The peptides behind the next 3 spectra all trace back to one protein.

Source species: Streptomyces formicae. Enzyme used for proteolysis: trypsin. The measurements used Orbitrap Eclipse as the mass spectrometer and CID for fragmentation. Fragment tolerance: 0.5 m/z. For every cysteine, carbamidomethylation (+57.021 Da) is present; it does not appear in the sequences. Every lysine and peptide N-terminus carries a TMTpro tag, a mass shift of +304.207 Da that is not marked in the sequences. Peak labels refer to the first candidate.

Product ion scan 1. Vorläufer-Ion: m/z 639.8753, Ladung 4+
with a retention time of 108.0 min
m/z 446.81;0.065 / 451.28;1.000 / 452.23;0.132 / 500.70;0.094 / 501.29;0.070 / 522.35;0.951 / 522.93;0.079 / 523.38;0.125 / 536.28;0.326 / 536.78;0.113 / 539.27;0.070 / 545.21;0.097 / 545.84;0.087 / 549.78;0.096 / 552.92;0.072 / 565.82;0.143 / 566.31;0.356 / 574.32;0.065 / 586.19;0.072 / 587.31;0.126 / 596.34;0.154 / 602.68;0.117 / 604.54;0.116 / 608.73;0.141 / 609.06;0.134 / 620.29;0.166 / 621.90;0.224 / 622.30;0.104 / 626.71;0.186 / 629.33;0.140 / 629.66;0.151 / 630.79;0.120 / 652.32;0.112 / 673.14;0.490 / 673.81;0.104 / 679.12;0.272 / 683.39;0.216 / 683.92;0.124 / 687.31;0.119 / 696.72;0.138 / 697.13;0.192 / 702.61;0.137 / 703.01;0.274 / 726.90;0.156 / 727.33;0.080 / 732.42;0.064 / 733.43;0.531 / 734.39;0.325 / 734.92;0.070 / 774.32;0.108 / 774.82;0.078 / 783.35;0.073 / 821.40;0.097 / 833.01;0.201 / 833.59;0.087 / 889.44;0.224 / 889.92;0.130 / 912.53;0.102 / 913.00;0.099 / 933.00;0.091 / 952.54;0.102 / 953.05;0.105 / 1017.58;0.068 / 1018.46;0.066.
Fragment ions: 446.81 y6(2+) | 451.28 y1 | 452.23 y1 13C | 522.35 y2 | 552.92 y8(2+) | 596.34 y9(2+) | 620.29 b3 | 626.71 b9(2+) | 683.39 b10(2+) | 726.90 b11(2+) | 733.43 b4 | 734.39 b4 13C | 783.35 b12(2+) | 833.01 b13(2+) | 889.44 b14(2+) | 912.53 y15(2+) | 933.00 b15(2+)
Best hit: DAELPTSAYLSLVLSGIAK
Assignment confidence: firm, 99%

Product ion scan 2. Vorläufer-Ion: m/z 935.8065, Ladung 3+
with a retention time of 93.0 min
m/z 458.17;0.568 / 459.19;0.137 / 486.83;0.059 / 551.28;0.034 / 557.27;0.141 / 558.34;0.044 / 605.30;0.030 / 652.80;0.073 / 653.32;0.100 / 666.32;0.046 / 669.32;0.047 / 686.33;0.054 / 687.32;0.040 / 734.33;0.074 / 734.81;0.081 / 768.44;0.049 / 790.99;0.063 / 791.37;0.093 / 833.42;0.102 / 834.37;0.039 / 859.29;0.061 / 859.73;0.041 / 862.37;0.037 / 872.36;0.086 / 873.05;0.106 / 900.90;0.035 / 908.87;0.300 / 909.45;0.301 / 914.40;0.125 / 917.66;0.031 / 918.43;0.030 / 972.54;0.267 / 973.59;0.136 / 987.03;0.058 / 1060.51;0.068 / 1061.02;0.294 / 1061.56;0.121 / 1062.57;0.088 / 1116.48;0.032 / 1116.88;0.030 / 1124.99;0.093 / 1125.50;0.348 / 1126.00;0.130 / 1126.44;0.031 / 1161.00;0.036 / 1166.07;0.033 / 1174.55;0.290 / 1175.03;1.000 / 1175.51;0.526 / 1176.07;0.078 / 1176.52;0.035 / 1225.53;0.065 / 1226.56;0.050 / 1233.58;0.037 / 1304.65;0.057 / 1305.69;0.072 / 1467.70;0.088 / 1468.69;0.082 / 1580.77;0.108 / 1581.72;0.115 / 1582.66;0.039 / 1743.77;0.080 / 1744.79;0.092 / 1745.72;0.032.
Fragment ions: 458.17 y4 | 459.19 y4 13C | 551.28 b2 | 557.27 y5 | 558.34 y5 13C | 666.32 b3 | 669.32 y6-NH3 | 686.33 y6 | 734.81 b10(2+) | 791.37 b11(2+) | 833.42 y7 | 834.37 y7 13C | 862.37 b5 | 872.36 b12(2+) | 972.54 y16(2+) | 987.03 b14(2+) | 1061.02 b15(2+) | 1061.56 y18-H2O(2+) | 1125.50 b16(2+) | 1175.03 b17(2+) | 1225.53 y10 | 1226.56 y10 13C | 1233.58 b8 | 1304.65 b9 | 1467.70 b10 | 1468.69 b10 13C | 1580.77 b11 | 1581.72 b11 13C | 1743.77 b12 | 1744.79 b12 13C
Best hit: FVDPVDQQAYLYTQFEVPDAR
Assignment confidence: firm, 99%

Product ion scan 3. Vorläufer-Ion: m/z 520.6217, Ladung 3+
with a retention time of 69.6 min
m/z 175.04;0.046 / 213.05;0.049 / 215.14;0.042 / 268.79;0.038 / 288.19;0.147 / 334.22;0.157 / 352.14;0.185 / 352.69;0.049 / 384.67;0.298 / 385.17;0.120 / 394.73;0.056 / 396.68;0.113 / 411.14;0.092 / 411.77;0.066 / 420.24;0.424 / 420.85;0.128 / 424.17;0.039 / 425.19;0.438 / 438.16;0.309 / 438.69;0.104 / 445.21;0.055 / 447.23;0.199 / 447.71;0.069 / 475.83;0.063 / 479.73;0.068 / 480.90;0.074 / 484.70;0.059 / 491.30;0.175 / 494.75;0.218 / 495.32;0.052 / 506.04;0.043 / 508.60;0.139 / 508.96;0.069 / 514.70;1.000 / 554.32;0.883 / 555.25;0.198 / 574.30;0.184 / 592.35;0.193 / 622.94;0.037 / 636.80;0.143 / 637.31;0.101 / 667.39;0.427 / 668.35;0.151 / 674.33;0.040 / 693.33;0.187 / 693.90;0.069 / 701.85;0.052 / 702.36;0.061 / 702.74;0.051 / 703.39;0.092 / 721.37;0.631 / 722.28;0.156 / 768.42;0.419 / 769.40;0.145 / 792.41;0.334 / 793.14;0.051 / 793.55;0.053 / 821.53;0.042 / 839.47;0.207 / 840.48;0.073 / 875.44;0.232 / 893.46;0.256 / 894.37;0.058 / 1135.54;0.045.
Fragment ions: 175.04 y1 | 213.05 y3(2+) | 288.19 y2 | 334.22 y5(2+) | 384.67 y6(2+) | 396.68 b4(2+) | 420.24 y7(2+) | 425.19 y3 | 438.16 b5-H2O(2+) | 447.23 b5(2+) | 475.83 y8-H2O(2+) | 484.70 y8(2+) | 491.30 b1 | 494.75 b6-H2O(2+) | 514.70 p-H2O(3+) | 554.32 y4 | 555.25 y4 13C | 574.30 b2-H2O | 592.35 b2 | 636.80 b8(2+) | 667.39 y5 | 668.35 y5 13C | 693.33 b9(2+) or a3 | 703.39 b3-H2O | 721.37 b3 | 722.28 b3 13C | 768.42 y6 | 769.40 y6 13C | 792.41 b4 | 821.53 y7-H2O | 839.47 y7 | 840.48 y7 13C | 875.44 b5-H2O | 893.46 b5 | 894.37 b5 13C | 1135.54 b7
Best hit: WTEATLEHLR
Assignment confidence: firm, 99%

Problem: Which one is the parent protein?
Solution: Aminopeptidase N (KY5_2782, A0A291Q7N3).

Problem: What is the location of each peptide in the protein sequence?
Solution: FVDPVDQQAYLYTQFEVPDAR (115-135), DAELPTSAYLSLVLSGIAK (585-603), WTEATLEHLR (637-646).

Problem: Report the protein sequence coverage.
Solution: 6%, that is 50 of 855 residues.